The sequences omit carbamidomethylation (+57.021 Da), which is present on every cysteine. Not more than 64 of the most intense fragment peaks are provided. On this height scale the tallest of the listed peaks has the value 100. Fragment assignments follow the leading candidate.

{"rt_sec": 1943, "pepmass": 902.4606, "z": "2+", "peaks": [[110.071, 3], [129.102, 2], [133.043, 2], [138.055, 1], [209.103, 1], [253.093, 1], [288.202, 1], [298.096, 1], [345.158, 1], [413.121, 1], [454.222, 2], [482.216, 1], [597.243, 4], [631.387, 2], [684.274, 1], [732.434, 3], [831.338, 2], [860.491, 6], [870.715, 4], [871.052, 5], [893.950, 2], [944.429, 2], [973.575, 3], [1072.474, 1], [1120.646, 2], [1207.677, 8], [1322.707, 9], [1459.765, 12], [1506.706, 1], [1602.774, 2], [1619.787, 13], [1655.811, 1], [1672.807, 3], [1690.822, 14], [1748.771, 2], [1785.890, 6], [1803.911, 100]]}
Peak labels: immonium H (110.071), immonium C(cam) (133.043), HD internal (253.093), y2 (288.202), CH internal (298.096), b3 (345.158), CHD internal (413.121), a4 (454.222), b4 (482.216), b5 (597.243), y5 (631.387), b6 (684.274), y6 (732.434), b7 (831.338), y7 (860.491), precursor-17(2+) (893.950), b8 (944.429), y8 (973.575), b9 (1072.474), y9 (1120.646), y10 (1207.677), y11 (1322.707), y12 (1459.765), y13-17 (1602.774), y13 (1619.787), b14 (1672.807), y14 (1690.822), precursor (1803.911)
Best hit: IACHDSFIQTSQKRI (0.99)
Elemental formula: C77H126N24O24S
Theoretical neutral mass: 1802.9098 Da
Intensity explained: 89%
Bonds covered: 12 of 14
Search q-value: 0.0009
Protein: Protein S100-A11 (S100a11, P50543)
Position in protein: 84-98
Measured neutral mass: 1802.907 Da

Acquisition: Taxonomy: Mus musculus. Experimental condition: extract: 80% acetonitrile supernatant, HLB solid phase extraction, reduced and alkylated peptides. Digestion protocol: none (no protease). The instrument in this experiment was Q Exactive.